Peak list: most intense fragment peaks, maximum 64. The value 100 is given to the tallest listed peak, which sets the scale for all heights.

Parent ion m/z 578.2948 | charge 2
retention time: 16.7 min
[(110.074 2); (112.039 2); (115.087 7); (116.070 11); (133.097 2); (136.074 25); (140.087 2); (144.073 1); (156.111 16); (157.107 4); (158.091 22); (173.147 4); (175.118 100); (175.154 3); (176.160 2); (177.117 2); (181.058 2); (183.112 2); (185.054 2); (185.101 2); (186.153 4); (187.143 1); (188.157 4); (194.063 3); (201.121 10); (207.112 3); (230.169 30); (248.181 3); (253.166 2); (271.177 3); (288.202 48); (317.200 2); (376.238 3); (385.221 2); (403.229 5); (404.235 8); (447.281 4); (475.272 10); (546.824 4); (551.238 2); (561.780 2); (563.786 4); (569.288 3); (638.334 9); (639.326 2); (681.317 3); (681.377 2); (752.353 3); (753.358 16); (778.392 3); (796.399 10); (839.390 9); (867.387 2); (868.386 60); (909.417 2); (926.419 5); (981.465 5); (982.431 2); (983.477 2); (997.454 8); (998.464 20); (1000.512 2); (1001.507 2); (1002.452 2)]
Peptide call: [TMT6plex]-SSAYDDIR, 99%
Modified residues: a TMT 6/10/11-plex tag on the N-terminus
Molecular formula: C46[13C]4H79N12[15N]O18
Mass error: -1.7 ppm
Bond coverage: 7 of 7
Precursor neutral mass: 1154.575 Da
Fragment assignments: y1 (175.118), y2 (288.202), y3 (403.229), y5 (681.317), y6 (752.353), y7 (839.390), b1 (317.200), b2 (404.235), b3 (475.272), b4 (638.334), b5 (753.358), b6 (868.386), b7 (981.465), y1-18 (157.107), y1-17 (158.091), y2-17 (271.177), y3-18 (385.221), a2 (376.238), a3 (447.281), prec-18^2 (569.288), imm(Y) (136.074), whole tag (230.169)

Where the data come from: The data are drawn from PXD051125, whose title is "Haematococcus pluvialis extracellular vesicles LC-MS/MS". The study profiles the proteins of extracellular vesicles isolated from the culture medium of the microalga Haematococcus pluvialis at three growth stages (green vegetative motile, green nonmotile, red nonmotile cyst), grown under high light and sodium acetate stress. Two biological replicates per stage were TMT-labelled, pooled, and fractionated by HPLC before LC-MS/MS. The enzyme used for digestion was trypsin.